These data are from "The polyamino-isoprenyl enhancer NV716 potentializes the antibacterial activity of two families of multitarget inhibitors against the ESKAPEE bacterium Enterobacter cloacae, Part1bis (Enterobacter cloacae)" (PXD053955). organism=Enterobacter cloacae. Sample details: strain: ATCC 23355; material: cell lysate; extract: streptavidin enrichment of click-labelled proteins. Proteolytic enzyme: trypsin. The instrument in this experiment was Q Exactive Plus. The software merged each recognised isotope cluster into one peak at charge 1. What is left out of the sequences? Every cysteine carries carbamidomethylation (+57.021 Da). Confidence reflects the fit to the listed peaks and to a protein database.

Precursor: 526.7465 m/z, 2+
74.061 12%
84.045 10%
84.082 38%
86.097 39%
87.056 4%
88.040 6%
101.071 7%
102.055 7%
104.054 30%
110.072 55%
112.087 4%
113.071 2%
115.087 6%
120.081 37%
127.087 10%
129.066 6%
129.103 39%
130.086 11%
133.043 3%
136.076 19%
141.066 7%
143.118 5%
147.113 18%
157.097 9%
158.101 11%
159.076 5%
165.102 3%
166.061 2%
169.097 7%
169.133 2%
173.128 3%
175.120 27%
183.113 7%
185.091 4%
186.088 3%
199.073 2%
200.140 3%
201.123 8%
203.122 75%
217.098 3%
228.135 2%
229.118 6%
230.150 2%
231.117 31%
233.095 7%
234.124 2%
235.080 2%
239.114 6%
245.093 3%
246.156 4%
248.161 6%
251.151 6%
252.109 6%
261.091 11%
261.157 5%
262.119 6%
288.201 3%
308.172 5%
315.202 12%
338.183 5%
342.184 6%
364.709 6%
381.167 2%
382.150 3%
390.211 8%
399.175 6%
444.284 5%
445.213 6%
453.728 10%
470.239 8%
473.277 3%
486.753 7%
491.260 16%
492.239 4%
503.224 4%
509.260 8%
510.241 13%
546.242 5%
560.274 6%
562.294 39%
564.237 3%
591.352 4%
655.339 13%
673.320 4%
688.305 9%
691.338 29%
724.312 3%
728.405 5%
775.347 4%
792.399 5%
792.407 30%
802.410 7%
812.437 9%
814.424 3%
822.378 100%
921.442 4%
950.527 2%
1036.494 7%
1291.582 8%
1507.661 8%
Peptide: MVMEATGASR (prob. 99%)
Calculated mass: 1051.4791 Da | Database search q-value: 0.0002 | Residues whose order the peaks leave open: G7-S9
Fragment assignments:
74.061: T immonium
84.045: E-H2O immonium
102.055: E immonium
104.054: M immonium
112.087: R-NH3 immonium
175.120: y1
203.122: a2
231.117: b2
390.211: y4
491.260: y5
562.294: y6
673.320: y7-H2O
691.338: y7
822.378: y8
921.442: y9